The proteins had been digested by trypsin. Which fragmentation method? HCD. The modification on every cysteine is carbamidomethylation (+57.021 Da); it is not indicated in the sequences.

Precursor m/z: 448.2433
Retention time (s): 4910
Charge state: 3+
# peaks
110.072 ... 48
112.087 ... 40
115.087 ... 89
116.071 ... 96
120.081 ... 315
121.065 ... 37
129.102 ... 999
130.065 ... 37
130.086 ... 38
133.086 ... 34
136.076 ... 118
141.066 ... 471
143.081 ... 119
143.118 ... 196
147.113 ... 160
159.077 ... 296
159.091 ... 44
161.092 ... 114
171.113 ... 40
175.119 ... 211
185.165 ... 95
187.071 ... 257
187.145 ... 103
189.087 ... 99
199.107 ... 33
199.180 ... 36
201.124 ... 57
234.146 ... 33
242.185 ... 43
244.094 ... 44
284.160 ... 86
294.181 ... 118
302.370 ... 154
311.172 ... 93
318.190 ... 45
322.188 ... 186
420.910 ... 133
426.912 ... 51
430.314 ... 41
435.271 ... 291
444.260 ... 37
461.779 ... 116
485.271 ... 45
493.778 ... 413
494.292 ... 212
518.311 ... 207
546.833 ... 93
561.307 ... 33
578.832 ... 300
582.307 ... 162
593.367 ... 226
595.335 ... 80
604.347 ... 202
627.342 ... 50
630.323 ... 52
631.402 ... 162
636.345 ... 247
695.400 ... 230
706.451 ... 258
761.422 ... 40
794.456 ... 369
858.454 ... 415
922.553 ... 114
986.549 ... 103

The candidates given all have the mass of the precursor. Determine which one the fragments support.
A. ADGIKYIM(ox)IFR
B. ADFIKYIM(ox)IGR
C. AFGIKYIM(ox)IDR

A. Totals of matched b and y ions: 13 for A, 4 for B and 2 for C.

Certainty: 0.99
Annotated peaks: 112.087 imm. R-NH3, 120.081 imm. F, 136.076 imm. Y, 159.077 a2, 175.119 y1, 187.071 b2, 244.094 b3, 322.188 y2, 426.912 p-CH4SO+++, 435.271 y3, 461.779 y7-CH4SO++, 485.271 b5, 493.778 y7++, 518.311 y4-CH4SO, 546.833 y9-CH4SO++, 578.832 y9++, 582.307 y4, 604.347 y10-CH4SO++, 627.342 y10-H2O++, 630.323 b6-H2O, 636.345 y10++, 761.422 b7, 794.456 y6-CH4SO, 858.454 y6, 922.553 y7-CH4SO, 986.549 y7